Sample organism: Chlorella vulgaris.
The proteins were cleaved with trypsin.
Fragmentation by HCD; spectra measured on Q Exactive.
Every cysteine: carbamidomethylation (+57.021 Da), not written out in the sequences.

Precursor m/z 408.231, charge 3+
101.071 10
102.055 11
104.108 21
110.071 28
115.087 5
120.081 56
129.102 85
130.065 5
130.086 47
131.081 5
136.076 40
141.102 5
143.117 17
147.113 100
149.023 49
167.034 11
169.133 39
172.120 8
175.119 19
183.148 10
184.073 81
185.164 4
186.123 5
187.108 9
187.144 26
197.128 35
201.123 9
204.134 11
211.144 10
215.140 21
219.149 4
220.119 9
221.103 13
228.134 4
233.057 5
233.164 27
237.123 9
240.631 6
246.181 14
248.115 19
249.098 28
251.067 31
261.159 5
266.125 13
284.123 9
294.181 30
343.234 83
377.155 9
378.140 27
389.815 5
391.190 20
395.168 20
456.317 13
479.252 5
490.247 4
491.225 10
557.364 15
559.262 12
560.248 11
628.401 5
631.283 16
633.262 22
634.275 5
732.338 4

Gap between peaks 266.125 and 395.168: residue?
The residue matching the gap of 129.043 is glutamate (E), residue mass 129.043.

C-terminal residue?
Lysine, written K.

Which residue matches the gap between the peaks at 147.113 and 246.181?
A gap of 99.068 fits valine (V), residue mass 99.068.

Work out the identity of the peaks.
y1 147.113; y2 246.181; y3 343.234; y3^2 172.120; y4 456.317; y5 557.364; y6 628.401; b2 266.125; b3 395.168; y1-H2O 129.102; y1-NH3 130.086; b2-H2O 248.115; b2-NH3 249.098; b3-H2O 377.155; b3-NH3 378.140; b4-NH3 491.225; a1 101.071; imm(E) 102.055; imm(H) 110.071

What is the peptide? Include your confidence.
  QHELSATLPVK 99%